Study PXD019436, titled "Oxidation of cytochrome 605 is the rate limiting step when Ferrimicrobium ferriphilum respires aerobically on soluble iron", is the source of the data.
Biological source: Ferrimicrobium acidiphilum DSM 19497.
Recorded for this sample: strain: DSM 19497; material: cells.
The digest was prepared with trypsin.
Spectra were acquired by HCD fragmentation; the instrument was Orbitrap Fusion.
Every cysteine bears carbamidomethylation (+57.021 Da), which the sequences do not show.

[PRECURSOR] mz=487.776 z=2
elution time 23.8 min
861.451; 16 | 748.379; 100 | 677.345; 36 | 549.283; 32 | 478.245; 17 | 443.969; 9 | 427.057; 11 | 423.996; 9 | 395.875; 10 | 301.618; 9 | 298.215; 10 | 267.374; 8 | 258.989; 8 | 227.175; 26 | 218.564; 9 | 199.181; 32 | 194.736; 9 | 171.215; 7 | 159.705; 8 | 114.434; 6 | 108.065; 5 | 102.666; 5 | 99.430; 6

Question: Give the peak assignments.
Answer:
| m/z | ion |
|---|---|
| 478.245 | y4+ |
| 549.283 | y5+ |
| 677.345 | y6+ |
| 748.379 | y7+ |
| 861.451 | y8+ |
| 227.175 | b2+ |
| 298.215 | b3+ |
| 199.181 | a2+ |

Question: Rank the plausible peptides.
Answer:
- LLAQAMTAR (confidence 0.99)